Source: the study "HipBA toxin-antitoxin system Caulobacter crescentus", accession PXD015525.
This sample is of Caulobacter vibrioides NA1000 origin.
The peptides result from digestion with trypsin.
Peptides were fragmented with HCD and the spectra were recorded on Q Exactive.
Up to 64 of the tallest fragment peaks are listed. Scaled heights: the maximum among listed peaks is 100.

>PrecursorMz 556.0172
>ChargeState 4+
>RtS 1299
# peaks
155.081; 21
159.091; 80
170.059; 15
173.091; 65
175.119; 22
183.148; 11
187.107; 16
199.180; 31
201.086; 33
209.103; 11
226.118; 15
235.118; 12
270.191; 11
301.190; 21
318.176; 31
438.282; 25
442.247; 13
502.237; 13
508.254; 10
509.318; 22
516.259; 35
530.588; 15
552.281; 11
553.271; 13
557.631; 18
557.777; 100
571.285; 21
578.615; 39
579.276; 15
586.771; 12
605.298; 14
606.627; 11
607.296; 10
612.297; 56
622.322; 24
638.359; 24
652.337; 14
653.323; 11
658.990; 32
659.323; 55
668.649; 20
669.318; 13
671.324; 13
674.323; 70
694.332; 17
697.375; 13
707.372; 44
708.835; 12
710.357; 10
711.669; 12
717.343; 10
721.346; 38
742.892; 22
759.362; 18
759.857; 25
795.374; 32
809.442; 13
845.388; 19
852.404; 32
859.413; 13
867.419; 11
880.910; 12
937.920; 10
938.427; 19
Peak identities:
  159.09 imm. W
  674.32 y18+++
  173.09 a2
  612.30 y17+++
  578.62 y16+++
  201.09 b2
  318.18 y3
  867.42 y16++
  717.34 y19+++
Hits:
  AEWTGAGRPEDRFAMIDGNK | fairly confident
Mods: none
Formula: C95H145N29O31S
Matched intensity: 26%
Cleavages seen: 5 of 19
Source protein: EF hand domain protein (CCNA_02309, A0A0H3CBR9)
Species: Caulobacter vibrioides
Precursor neutral mass: 2220.040 Da